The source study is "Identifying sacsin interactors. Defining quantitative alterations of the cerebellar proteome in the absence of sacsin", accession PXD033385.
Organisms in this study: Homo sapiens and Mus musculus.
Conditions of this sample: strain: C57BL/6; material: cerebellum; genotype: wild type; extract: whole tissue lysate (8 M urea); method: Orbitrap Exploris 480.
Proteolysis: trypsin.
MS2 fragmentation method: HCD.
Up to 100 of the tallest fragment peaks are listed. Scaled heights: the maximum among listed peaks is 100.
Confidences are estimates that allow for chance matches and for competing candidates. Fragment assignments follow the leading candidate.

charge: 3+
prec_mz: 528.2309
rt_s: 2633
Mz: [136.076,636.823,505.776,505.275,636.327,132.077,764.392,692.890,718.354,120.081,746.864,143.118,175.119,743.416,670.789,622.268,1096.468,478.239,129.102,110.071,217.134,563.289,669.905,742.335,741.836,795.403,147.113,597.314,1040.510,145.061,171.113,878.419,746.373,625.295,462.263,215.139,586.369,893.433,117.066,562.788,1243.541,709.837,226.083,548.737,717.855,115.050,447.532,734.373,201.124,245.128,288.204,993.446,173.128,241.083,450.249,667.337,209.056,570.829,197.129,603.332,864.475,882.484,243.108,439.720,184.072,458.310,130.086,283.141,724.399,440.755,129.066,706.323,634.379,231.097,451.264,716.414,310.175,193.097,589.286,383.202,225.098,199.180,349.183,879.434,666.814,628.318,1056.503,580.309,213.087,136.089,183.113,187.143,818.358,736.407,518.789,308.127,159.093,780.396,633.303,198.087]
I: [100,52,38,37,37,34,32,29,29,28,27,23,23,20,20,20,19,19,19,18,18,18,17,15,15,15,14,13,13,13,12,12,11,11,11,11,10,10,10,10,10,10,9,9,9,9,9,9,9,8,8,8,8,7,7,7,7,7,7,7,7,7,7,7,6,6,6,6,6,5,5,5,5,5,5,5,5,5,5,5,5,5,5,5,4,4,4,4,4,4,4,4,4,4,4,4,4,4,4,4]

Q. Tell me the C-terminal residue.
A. R, arginine.

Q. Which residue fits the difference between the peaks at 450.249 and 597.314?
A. The gap equals 147.065 and corresponds to phenylalanine (F), which has a residue mass of 147.068.

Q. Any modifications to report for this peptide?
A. Negative.

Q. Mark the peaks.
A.
m/z 110.071: immonium H
m/z 120.081: immonium F
m/z 175.119: y1+
m/z 225.098: b2-H2O+
m/z 226.083: b2-NH3+
m/z 243.108: b2+
m/z 439.720: y7++
m/z 447.532: y11+++
m/z 450.249: y3+
m/z 548.737: y9++
m/z 597.314: y4+
m/z 622.268: y10++
m/z 670.789: y11++
m/z 734.373: y5+
m/z 878.419: y7+
m/z 993.446: y8+
m/z 1096.468: y9+
m/z 1243.541: y10+

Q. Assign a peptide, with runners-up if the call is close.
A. NQPFCDGSHFFQR (prob. 0.99)